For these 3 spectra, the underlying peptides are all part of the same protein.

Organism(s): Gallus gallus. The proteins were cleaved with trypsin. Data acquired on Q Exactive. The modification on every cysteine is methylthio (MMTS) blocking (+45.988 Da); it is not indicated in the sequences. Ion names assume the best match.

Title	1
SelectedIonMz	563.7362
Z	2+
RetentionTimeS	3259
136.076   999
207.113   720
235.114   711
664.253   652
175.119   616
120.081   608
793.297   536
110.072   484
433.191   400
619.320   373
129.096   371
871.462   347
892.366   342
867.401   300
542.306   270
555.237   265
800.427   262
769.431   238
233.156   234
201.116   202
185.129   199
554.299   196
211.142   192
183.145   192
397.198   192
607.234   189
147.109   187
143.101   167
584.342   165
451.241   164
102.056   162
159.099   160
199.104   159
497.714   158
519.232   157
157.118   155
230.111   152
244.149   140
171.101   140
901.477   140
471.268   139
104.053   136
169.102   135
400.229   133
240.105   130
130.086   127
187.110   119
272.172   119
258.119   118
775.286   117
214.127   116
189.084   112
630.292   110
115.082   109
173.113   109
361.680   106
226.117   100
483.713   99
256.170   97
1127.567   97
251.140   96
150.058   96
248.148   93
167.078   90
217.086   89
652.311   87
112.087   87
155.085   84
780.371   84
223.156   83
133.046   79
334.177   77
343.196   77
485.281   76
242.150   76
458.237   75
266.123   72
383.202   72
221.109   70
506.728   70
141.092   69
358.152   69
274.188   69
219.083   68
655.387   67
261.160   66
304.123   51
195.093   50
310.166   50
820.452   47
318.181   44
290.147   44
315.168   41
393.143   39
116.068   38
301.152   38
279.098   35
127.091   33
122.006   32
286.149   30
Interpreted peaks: y1+ +R 175.119, y2+ +D 290.147, y5+ +PAC 607.234, y5++ 304.123, y6+ +G 664.253, y7+ +E 793.297, y8+ +V 892.366, b3+ +AYV 334.177, y7-H2O+ 775.286, a2+ 207.113, imm. E 102.056, imm. R-NH3 112.087, imm. Y 136.076
Suggested sequence: AYVEGPACDR
Confidence: 0.99

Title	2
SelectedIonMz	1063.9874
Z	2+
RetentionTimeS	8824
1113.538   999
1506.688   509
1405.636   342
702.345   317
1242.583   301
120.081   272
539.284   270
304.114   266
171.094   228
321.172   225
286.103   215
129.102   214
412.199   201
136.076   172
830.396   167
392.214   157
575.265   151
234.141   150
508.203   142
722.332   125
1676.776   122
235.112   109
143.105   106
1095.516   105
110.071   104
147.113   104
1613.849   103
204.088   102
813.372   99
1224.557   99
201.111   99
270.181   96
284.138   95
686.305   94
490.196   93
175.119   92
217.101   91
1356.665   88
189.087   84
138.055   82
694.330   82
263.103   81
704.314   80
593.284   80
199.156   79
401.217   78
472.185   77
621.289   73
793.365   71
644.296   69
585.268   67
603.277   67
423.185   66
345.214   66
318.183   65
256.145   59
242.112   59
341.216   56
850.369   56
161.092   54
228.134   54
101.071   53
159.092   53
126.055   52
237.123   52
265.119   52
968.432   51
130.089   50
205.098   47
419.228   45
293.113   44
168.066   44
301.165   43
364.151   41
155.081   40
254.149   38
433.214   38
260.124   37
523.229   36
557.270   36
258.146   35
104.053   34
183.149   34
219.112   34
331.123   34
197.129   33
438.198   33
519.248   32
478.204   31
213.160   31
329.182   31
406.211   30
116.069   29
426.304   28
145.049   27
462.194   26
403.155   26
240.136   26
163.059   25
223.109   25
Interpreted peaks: y1+ +K 147.113, y2+ +S 234.141, y3+ +S 321.172, y4+ +A 392.214, y5+ +F 539.284, y6+ +Y 702.345, y7+ +Q 830.396, y9+ +PW 1113.538, y9++ 557.270, y10+ +E 1242.583, y11+ +Y 1405.636, y12+ +T 1506.688, y14+ +GL 1676.776, b2+ +ST 189.087, b3+ +D 304.114, b5+ +FG 508.203, b6+ +L 621.289, b7+ +T 722.332, y1-H2O+ 129.102, y1-NH3+ 130.089, y7-NH3+ 813.372, y9-H2O+ 1095.516, y10-H2O+ 1224.557, y11-H2O++ 694.330, b3-H2O+ 286.103, b5-H2O+ 490.196, b6-H2O+ 603.277, b7-H2O+ 704.314, a2+ 161.092, internal-FG 205.098, internal-FA 219.112, internal-TY-CO 237.123, internal-PW-CO 256.145, internal-DF 263.103, internal-TY 265.119, internal-PW 284.138, internal-YE 293.113, internal-FGL 318.183, internal-TDF 364.151, internal-PWQ 412.199, internal-FGLT 419.228, internal-WQY 478.204, internal-PWQY 575.265, internal-PWQYFA 793.365, imm. Q 101.071, imm. F 120.081, imm. Y 136.076, imm. W 159.092
Suggested sequence: STDFGLTYEPWQYFASSK
Confidence: 0.99

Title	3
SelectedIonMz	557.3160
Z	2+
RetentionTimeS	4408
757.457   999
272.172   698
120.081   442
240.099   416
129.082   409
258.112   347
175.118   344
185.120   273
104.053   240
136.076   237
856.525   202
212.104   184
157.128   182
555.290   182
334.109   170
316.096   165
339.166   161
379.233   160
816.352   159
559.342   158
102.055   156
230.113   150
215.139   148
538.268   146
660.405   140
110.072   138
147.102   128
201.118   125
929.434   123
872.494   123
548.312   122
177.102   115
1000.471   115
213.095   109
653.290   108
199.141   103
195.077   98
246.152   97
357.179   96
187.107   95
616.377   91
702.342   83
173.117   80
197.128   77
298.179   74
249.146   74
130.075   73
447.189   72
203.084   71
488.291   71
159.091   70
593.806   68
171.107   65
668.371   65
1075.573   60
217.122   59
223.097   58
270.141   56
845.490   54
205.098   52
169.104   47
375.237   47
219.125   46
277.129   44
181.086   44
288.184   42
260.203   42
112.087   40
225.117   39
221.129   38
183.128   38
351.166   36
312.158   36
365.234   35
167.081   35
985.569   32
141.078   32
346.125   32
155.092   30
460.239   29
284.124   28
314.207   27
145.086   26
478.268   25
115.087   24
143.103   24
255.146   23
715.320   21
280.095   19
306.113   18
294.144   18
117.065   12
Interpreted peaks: y1+ +R 175.118, y3+ +SL 375.237, y6+ +TAL 660.405, y7+ +P 757.457, y7++ 379.233, y8+ +V 856.525, y9+ +E 985.569, b2+ +QE 258.112, b3+ +V 357.179, b2-H2O+ 240.099, b3-H2O+ 339.166, a2+ 230.113, p-H2O++ 548.312, internal-VPT 298.179, internal-LSL 314.207, imm. E 102.055, imm. R-NH3 112.087
Suggested sequence: QEVPTALSLR
Confidence: 0.99

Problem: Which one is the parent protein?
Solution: Laminin subunit alpha-5 (LAMA5, A0A8V0ZTP1).